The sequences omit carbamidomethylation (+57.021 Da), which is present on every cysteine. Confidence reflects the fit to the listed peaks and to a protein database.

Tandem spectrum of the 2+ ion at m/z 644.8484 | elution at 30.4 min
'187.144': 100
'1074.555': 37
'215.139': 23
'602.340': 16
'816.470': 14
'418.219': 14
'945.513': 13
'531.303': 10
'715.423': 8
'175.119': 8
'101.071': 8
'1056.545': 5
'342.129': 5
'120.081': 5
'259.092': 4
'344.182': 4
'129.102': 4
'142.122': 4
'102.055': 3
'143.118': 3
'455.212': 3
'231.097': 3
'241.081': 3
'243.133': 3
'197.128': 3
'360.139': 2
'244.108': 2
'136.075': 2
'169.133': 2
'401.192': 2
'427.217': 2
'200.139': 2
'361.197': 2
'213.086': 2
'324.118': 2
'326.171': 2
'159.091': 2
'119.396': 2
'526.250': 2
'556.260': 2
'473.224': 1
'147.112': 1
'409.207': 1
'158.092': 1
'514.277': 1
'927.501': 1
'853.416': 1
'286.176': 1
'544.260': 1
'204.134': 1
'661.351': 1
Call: TIEETLAIGWR
Conf.: very high
PTMs: none | Calculated monoisotopic mass: 1287.6823 Da | Precursor error: -0.0 ppm | Explained intensity: 87% | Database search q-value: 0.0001 | Protein's organism: Coprothermobacter proteolyticus | Precursor neutral mass: 1287.682 Da | Residues the ladder does not order: T1-I2
Fragment ions:
175.119,y1
361.197,y2
418.219,y3
531.303,y4
602.340,y5
715.423,y6
816.470,y7
945.513,y8
1074.555,y9
215.139,b2
344.182,b3
473.224,b4
158.092,y1-NH3
401.192,y3-NH3
514.277,y4-NH3
927.501,y8-H2O
1056.545,y9-H2O
197.128,b2-H2O
326.171,b3-H2O
455.212,b4-H2O
556.260,b5-H2O
187.144,a2
213.086,int(ET-H2O)
231.097,int(ET)
241.081,int(EE-H2O)
243.133,int(IE)
244.108,int(GW)
259.092,int(EE)
286.176,int(TLA)
342.129,int(EET-H2O)
360.139,int(EET)
102.055,E immonium
159.091,W immonium

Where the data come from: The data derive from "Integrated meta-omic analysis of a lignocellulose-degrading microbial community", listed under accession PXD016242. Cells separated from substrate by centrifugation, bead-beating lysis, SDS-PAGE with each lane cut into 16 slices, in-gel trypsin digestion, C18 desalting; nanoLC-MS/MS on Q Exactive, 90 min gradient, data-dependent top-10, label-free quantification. Conditions of this sample: organism: SEM1b microbial consortium (Ruminiclostridium thermocellum, Coprothermobacter proteolyticus, Methanothermobacter thermautotrophicus and others); material: cells from culture; medium: spruce cellulose medium; time: 18 h. Digestion of the proteins employed trypsin. The fragmentation method was HCD, and the measurements were made on Q Exactive.